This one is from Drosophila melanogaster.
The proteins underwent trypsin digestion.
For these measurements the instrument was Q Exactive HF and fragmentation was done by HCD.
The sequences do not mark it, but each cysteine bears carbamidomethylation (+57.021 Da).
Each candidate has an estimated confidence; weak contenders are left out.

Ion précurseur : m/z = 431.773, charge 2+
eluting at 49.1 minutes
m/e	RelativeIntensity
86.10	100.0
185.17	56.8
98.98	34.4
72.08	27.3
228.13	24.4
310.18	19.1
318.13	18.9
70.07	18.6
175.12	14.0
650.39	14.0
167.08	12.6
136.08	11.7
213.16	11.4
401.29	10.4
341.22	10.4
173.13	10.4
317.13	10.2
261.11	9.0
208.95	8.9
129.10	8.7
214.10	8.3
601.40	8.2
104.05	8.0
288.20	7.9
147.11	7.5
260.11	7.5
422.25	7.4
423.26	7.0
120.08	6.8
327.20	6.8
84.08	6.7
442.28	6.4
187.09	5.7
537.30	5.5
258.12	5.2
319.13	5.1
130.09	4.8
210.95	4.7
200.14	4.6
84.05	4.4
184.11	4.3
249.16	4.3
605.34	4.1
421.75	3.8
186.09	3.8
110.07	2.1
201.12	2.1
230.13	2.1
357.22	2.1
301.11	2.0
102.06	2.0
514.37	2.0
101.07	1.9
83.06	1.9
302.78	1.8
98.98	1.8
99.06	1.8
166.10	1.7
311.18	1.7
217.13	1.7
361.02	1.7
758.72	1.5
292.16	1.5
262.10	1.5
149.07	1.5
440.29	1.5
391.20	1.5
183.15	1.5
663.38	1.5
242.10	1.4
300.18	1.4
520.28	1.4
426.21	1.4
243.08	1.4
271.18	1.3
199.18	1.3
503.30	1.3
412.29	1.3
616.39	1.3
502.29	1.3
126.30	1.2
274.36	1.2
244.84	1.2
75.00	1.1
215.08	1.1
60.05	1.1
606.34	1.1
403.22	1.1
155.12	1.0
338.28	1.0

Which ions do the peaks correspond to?
m/z 147.11: y1+
m/z 310.18: y2+
m/z 423.26: y3+
m/z 537.30: y4+
m/z 650.39: y5+
m/z 213.16: b2+
m/z 440.29: b4+
m/z 129.10: y1-H2O+
m/z 130.09: y1-NH3+
m/z 292.16: y2-H2O+
m/z 520.28: y4-NH3+
m/z 185.17: a2+
m/z 412.29: a4+
m/z 200.14: internal-LN-CO
m/z 228.13: internal-LN
m/z 327.20: internal-VLN
m/z 341.22: internal-LNI
m/z 391.20: internal-NIY
m/z 72.08: Imm-V
m/z 84.08: Imm-K-NH3
m/z 86.10: Imm-L/I
m/z 136.08: Imm-Y

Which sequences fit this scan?
LVLNIYK [0.99]

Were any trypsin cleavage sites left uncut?
It has none.

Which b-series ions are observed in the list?
b2 and b4.

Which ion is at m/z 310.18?
m/z 310.18 is identified as y2+, representing the last 2 residues (YK), charge 1+.

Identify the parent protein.
Transmembrane GTPase Marf (Marf, Q7YU24), residues 497 to 503; number of other genes with the same peptide: 1.